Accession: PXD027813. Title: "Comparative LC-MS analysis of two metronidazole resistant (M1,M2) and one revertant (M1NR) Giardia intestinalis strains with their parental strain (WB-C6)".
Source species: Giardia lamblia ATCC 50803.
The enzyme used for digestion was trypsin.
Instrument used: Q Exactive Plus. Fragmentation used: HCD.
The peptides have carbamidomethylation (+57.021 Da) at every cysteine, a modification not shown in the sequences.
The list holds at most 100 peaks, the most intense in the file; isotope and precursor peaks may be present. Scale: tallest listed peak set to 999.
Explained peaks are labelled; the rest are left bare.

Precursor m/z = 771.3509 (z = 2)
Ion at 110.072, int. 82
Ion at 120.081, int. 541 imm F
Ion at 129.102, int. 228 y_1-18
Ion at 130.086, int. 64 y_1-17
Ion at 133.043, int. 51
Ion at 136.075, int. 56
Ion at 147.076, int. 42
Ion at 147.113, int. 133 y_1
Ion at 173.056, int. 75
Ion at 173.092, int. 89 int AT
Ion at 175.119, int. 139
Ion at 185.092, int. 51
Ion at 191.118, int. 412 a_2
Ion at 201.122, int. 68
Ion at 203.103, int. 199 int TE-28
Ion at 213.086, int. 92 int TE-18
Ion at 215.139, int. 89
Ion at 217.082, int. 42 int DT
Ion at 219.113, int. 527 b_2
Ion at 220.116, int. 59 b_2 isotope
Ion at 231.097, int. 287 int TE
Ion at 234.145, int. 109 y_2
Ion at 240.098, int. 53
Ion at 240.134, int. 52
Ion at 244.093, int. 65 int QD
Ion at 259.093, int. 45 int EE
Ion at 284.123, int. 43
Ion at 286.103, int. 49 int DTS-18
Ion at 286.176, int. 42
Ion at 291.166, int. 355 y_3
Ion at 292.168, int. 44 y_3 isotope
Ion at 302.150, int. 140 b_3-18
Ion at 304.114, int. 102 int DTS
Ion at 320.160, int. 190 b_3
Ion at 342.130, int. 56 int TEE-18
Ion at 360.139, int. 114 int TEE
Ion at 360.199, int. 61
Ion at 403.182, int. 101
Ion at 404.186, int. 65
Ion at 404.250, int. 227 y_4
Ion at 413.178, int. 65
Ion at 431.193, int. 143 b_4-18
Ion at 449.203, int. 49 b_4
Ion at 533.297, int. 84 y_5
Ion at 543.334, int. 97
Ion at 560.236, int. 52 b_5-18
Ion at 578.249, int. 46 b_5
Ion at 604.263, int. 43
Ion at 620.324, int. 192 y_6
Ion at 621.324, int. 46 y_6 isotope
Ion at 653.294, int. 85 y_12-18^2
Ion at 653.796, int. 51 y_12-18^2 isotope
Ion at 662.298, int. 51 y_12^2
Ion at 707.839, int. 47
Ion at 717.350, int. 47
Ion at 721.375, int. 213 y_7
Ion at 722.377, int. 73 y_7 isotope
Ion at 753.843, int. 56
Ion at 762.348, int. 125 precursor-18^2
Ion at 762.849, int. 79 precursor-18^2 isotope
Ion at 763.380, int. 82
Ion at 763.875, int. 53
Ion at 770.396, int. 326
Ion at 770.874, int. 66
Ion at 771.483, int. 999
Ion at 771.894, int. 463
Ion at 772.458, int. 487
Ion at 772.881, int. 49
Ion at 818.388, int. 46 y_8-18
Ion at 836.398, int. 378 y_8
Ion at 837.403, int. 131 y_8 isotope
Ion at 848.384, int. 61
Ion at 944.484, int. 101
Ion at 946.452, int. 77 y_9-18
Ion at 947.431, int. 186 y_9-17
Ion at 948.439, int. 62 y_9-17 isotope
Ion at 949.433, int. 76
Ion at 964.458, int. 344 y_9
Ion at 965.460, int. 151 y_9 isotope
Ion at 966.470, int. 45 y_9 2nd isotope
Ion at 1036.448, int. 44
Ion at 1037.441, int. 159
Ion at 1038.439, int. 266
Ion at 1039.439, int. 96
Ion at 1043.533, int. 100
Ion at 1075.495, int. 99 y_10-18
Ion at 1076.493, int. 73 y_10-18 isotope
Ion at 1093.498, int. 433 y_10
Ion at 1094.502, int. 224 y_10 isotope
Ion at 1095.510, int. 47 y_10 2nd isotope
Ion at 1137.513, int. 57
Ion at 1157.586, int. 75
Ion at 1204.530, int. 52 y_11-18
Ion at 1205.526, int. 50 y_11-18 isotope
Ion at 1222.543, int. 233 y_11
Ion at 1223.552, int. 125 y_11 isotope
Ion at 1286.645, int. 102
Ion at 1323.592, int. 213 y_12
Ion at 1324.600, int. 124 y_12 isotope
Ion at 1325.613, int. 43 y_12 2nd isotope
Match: FATEEQDTSELGSK
P(correct): 99%
Competing matches: none
Modified residues: none; Chemical formula: C64H100N16O28; Precursor mass error: -1.3 ppm; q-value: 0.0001; Observed mass: 1540.687 Da; Stretches of unproven order: F1-A2